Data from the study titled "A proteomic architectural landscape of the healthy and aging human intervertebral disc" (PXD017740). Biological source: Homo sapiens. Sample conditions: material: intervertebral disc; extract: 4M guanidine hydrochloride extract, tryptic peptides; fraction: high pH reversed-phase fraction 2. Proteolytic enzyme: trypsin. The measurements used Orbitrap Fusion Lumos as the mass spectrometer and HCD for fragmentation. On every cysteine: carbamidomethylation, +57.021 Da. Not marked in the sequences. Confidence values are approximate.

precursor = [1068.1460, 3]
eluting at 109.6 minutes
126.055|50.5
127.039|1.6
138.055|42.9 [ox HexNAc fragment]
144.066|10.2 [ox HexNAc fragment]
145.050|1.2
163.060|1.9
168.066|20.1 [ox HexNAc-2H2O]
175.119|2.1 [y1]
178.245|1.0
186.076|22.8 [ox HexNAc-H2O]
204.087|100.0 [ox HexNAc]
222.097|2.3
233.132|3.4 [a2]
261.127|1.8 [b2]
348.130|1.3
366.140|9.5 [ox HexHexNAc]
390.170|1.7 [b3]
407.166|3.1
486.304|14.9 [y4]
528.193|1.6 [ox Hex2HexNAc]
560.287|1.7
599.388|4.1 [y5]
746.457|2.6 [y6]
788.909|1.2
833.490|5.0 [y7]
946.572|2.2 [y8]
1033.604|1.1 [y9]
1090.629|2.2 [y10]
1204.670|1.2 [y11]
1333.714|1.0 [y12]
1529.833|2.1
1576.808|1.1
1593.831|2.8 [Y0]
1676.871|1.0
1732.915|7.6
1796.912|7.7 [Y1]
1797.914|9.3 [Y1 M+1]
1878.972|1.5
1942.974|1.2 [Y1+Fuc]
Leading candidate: M[+15.9949]IEN[+1606.5867]GSLSFLPTLR with an M+2 precursor (90%)
Chemical formula: C132H218N22O66S
Matched intensity: 77%
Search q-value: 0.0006
Protein's organism: Homo sapiens